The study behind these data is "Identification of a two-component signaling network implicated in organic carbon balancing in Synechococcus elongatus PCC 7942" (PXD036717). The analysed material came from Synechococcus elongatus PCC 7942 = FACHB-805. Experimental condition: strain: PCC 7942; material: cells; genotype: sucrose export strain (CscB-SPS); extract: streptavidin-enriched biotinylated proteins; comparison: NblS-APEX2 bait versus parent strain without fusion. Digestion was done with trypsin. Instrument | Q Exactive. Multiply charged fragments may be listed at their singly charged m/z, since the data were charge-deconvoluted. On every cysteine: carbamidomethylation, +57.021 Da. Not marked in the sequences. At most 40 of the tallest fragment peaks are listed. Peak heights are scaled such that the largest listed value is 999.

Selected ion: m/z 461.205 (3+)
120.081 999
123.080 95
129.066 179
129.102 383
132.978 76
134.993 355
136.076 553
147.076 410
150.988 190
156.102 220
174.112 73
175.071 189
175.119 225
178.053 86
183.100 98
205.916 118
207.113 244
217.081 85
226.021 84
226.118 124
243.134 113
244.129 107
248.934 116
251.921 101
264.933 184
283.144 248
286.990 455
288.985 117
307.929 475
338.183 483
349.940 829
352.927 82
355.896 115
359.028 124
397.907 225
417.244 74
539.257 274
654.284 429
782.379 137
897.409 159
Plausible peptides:
- SSFYDKN(deam)SNYR (probable, 90%)
- SSFYDKNSN(deam)YR (outside chance, 5%)
Positional isomers that this scan does not fully resolve.
Modified residues: deamidation on N7; Formula: C60H84N16O22; Explained intensity: 41%; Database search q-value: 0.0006; Protein match: Phycobilisome rod-core linker polypeptide (Synpcc7942_2030, Q31LK9); Residues: 92-102; Protein's organism: Synechococcus elongatus; Order taken from the database: F3-Y4, S8-N9
Matched peaks, assuming the first:
120.081: imm(F)
136.076: imm(Y)
147.076: a2+
175.071: b2+
175.119: y1+
244.129: DK internal
338.183: y2+
539.257: y4+
654.284: y5+
782.379: y6+
897.409: y7+